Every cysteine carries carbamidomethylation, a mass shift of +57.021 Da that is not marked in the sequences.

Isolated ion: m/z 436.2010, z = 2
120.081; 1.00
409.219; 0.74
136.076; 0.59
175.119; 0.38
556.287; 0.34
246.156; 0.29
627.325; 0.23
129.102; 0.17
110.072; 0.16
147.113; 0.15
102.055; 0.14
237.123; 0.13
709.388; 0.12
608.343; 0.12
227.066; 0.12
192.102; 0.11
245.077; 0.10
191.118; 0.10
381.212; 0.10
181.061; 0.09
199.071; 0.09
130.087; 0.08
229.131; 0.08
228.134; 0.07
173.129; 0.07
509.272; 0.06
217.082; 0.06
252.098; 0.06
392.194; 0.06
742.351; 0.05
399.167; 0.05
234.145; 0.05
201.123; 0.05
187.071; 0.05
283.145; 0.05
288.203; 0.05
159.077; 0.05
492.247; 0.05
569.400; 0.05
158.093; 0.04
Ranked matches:
#1 EDAFYAR (0.99)
PTMs: none; Formula: C39H54N10O13; Monoisotopic mass: 870.3872 Da; Precursor mass error: +0.3 ppm; Matched intensity: 68%; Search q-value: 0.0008; Taxon: Homo sapiens; Precursor neutral mass: 870.387 Da; Order not fixed by the main ion series: none
Peak annotations: 175.119 -> y1, 246.156 -> y2, 409.219 -> y3, 556.287 -> y4, 627.325 -> y5, 742.351 -> y6, 245.077 -> b2, 158.093 -> y1-NH3, 229.131 -> y2-NH3, 392.194 -> y3-NH3, 227.066 -> b2-H2O, 102.055 -> a1, 217.082 -> a2, 159.077 -> int(DA-CO), 187.071 -> int(DA), 120.081 -> immonium F, 136.076 -> immonium Y

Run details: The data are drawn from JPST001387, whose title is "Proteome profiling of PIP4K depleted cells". Sample species: Homo sapiens. Conditions of this sample: strain: U2OS; material: cells. The protease used was trypsin. Run on Q Exactive.